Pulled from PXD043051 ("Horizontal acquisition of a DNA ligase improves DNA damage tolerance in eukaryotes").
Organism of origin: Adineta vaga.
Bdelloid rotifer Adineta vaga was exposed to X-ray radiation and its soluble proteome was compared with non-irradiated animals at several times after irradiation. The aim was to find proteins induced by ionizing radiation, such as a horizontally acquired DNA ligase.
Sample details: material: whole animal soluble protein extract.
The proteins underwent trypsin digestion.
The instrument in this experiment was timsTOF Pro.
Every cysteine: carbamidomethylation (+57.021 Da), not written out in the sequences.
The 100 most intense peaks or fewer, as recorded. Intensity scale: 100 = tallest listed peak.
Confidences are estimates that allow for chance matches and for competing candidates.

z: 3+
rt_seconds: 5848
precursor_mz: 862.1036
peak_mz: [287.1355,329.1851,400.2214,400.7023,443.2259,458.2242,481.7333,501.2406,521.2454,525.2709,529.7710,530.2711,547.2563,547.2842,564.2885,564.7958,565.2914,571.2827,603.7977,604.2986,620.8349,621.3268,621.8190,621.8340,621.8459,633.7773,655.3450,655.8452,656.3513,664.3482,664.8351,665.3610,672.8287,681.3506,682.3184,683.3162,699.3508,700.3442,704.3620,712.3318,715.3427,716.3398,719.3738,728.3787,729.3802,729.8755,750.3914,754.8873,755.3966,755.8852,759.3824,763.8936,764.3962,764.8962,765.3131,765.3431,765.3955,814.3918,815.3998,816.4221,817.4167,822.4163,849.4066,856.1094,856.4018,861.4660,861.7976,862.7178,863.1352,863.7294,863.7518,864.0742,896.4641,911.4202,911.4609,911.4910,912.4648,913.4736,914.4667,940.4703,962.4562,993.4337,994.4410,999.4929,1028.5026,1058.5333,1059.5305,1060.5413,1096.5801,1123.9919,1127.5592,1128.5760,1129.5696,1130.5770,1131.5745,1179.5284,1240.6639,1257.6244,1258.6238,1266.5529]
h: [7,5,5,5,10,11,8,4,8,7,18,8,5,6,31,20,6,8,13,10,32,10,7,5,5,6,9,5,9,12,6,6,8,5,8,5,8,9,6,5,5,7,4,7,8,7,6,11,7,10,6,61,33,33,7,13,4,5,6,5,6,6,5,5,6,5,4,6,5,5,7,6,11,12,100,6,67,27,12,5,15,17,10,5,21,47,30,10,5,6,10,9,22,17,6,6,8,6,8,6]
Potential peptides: {"QSNIQQTIDVLSQAFPVFETYR": 0.99}
Calculated monoisotopic mass: 2583.2969 Da
Share of listed intensity explained: 45%
Backbone bonds with an ion: 11 of 21
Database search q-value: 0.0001
Peak labels: 715.34 (y5); 911.46 (y7); 1058.53 (y8); 529.77 (y8++); 1129.57 (y9); 1257.62 (y10); 672.83 (y11++); 729.38 (y12++); 443.23 (b4); 571.28 (b5); 699.35 (b6); 1028.50 (b9); 1127.56 (b10); 1240.66 (b11); 521.25 (y8-NH3++); 682.32 (b6-NH3); 896.46 (b8-NH3); 856.11 (precursor-H2O+++); 287.14 (int(SQA)); 329.19 (int(LSQ)); 400.22 (int(LSQA)); 458.22 (int(QTID)); 530.27 (y8++ isotope); 683.32 (b6-NH3 isotope); 729.88 (y12++ isotope); 912.46 (y7 isotope); 913.47 (y7 2nd isotope); 1059.53 (y8 isotope); 1060.54 (y8 2nd isotope); 1130.58 (y9 isotope); 1131.57 (y9 2nd isotope); 1258.62 (y10 isotope)